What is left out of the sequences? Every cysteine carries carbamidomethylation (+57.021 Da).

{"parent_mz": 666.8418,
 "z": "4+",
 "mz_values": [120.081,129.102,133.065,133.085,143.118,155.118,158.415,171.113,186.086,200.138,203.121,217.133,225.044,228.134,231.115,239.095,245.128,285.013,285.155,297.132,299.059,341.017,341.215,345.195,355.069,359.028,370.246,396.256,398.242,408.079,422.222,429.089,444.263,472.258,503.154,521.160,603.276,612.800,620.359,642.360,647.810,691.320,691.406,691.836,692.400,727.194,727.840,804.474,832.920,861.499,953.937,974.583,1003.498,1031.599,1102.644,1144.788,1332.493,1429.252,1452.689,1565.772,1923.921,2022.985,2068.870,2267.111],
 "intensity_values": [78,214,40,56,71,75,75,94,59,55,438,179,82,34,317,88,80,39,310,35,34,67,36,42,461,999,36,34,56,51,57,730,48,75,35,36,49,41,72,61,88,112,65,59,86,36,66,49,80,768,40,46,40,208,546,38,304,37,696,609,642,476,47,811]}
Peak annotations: 2267.111 y(21) | 1452.689 y(13) | 1923.921 y(18) | 1565.772 y(14) | 2022.985 y(19) | 285.155 b(3) | 171.113 b(2) | 647.810 y(11)++ | 832.920 y(15)++ | 120.081 imm. F | 143.118 a(2) | 642.360 b(6) | 398.242 b(4) | 603.276 internal-PFVGSD | 370.246 a(4)
ID: VANLPFVGSDVLASAACMDKDVTKR 0.90
Intensity explained: 37% | Cleavages seen: 9 of 24 | Precursor neutral mass: 2663.338 Da | Stretches of unproven order: V1-A2, P5-F6, G8-D10, A13-S14, A15-R25

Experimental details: The analysed material came from Escherichia coli. Recorded for this sample: strain: chi1488 (minicell-producing); material: minicells (cell poles); extract: anti-GFP pull-down of MS2-GFP-bound RNA, on-bead tryptic digest. Enzyme: trypsin. Data acquired on Q Exactive Plus. These are deconvoluted peaks, so an ion of higher charge, the precursor included, can appear at its 1+ m/z.